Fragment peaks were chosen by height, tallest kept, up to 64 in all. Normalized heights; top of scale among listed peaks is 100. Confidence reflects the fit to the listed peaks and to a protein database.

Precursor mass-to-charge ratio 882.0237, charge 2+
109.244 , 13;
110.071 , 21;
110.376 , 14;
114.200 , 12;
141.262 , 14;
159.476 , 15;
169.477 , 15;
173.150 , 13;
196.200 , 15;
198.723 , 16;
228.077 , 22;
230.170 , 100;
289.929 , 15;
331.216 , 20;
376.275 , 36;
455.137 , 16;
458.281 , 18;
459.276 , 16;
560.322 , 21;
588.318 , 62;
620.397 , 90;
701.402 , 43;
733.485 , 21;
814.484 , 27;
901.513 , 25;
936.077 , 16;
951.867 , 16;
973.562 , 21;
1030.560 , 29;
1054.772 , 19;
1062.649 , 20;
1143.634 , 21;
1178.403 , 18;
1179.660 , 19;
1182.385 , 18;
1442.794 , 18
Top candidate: (+229.16)-TQEILSELPFK(+229.16)
Reliability: confident
Modifications: a TMT 6/10/11-plex tag on the N-terminus and a TMT 6/10/11-plex tag on K11; Molecular formula: C76[13C]8H137N15[15N]2O23; Precursor mass error: +2.6 ppm; Intensity explained: 59%; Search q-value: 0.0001; Protein match: Glutaredoxin-1 (GLRX, G1TAC4); Residues: 29-39; Species: Oryctolagus cuniculus; Observed mass: 1762.033 Da; Residues the ladder does not order: P9-F10
Fragment matches: {"230.170": "cleaved tag", "331.216": "b1", "376.275": "y1", "459.276": "b2", "560.322": "a3", "588.318": "b3", "620.397": "y3", "701.402": "b4", "733.485": "y4", "814.484": "b5", "901.513": "b6", "1030.560": "b7", "1062.649": "y7", "1143.634": "b8"}

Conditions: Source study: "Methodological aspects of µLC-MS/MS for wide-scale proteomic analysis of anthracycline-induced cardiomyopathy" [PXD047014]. Sample source (organism): Oryctolagus cuniculus. Sample details: strain: New Zealand White; material: left ventricular myocardium; tmt channels: daunorubicin-treated and saline control, 3 animals each. The protease here was trypsin. Instrument used: Q Exactive. Fragmentation used: HCD.